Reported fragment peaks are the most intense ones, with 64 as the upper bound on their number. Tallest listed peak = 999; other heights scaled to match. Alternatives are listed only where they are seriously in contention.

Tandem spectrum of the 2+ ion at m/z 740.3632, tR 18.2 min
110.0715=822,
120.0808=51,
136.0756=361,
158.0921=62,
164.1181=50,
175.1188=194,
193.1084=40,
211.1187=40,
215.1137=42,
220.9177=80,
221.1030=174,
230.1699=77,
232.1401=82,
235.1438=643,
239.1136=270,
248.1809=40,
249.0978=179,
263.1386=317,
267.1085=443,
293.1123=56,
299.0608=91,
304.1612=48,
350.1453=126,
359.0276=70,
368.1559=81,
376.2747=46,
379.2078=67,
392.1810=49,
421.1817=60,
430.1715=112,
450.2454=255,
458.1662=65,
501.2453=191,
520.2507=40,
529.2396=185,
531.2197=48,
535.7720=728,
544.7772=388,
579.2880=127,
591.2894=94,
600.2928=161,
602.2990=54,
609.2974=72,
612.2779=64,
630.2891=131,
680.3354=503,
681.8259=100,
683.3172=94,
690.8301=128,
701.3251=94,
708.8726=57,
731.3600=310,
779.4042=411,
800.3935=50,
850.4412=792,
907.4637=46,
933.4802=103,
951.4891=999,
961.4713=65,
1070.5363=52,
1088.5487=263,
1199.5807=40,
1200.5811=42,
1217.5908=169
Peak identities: {"175.1188": "y1", "232.1401": "y2", "379.2078": "y3", "450.2454": "y4", "579.2880": "y5", "680.3354": "y6", "779.4042": "y7", "850.4412": "y8", "951.4891": "y9", "1088.5487": "y10", "544.7772": "y10^2+", "1217.5908": "y11", "609.2974": "y11^2+", "690.8301": "y12^2+", "263.1386": "b2", "392.1810": "b3", "529.2396": "b4", "630.2891": "b5", "701.3251": "b6", "800.3935": "b7", "158.0921": "y1-NH3", "215.1137": "y2-NH3", "933.4802": "y9-H2O", "1070.5363": "y10-H2O", "535.7720": "y10-H2O^2+", "1199.5807": "y11-H2O", "600.2928": "y11-H2O^2+", "681.8259": "y12-H2O^2+", "612.2779": "b5-H2O", "683.3172": "b6-H2O", "235.1438": "a2", "501.2453": "a4", "731.3600": "precursor-H2O^2+", "211.1187": "HT-CO internal", "221.1030": "HT-H2O internal", "239.1136": "HT internal", "249.0978": "EH-H2O internal", "267.1085": "EH internal", "293.1123": "YE internal", "350.1453": "EHT-H2O internal", "368.1559": "EHT internal", "430.1715": "YEH internal", "531.2197": "YEHT internal", "110.0715": "immonium H", "120.0808": "immonium F", "136.0756": "immonium Y", "1200.5811": "y11-H2O 13C"}
Candidate: VYEHTAVTEAFGR
Certainty: 0.99
Other possibilities: n/a
Mods: none; Formula: C66H98N18O21; Precursor mass error: -2.4 ppm; Share of listed intensity explained: 91%; Cleavages seen: 12 of 12; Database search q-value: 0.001; Source protein: Iron-sulfur cluster carrier protein (DQK91_17290, A0A6P1ZEL3); Residues: 264-276; Taxon: Oceanidesulfovibrio marinus; Residues whose order the peaks leave open: none

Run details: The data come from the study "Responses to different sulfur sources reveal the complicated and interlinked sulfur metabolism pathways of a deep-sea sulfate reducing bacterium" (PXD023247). Organism(s): Oceanidesulfovibrio marinus. Experimental condition: run type: fraction series; strain: CS1; material: cells. Cleaved with trypsin. How were the spectra acquired? On Q Exactive Plus, using HCD.